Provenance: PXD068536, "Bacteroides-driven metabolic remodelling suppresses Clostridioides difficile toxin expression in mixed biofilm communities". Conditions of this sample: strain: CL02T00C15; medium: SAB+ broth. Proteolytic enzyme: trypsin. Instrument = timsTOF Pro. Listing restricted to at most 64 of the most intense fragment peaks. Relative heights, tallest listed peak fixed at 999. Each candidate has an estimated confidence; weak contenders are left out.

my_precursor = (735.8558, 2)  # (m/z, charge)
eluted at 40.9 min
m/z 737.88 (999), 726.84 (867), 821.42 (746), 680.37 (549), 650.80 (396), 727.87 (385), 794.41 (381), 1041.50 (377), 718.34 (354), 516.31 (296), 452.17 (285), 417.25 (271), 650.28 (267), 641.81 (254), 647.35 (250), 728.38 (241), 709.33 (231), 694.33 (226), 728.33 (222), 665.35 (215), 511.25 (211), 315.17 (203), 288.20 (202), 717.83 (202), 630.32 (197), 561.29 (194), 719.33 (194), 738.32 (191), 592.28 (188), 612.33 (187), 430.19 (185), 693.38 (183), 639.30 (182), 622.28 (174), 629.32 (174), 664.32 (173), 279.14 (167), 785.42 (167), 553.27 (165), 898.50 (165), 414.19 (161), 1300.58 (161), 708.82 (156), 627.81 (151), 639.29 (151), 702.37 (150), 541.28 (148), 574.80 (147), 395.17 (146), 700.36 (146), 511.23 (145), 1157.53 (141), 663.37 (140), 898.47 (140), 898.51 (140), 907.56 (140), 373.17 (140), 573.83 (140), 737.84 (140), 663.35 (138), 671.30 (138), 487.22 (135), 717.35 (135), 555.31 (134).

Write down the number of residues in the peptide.
Number of residues: 14.

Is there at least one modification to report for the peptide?
Nope.

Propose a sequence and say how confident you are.
GIGSDGYSSMVELR
ID confidence: good

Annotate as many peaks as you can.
{"288.20": "y2", "417.25": "y3", "516.31": "y4", "647.35": "y5", "821.42": "y7", "1041.50": "y9", "622.28": "y11++", "1300.58": "y12", "650.80": "y12++", "315.17": "b4", "430.19": "b5", "487.22": "b6", "650.28": "b7", "630.32": "y5-NH3", "717.35": "y6-NH3", "726.84": "prec-H2O++", "373.17": "internal-IGSD"}

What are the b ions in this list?
b4, b5, b6 and b7.

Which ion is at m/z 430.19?
The annotation at m/z 430.19 is b5, which stands for the first 5 residues (GIGSD), charge 1+.

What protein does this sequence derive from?
Uncharacterized protein (FSA04_00635, A0A5C6LHW9), residues 101 to 114 (shared; other genes: 2).

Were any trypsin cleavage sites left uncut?
The peptide contains none.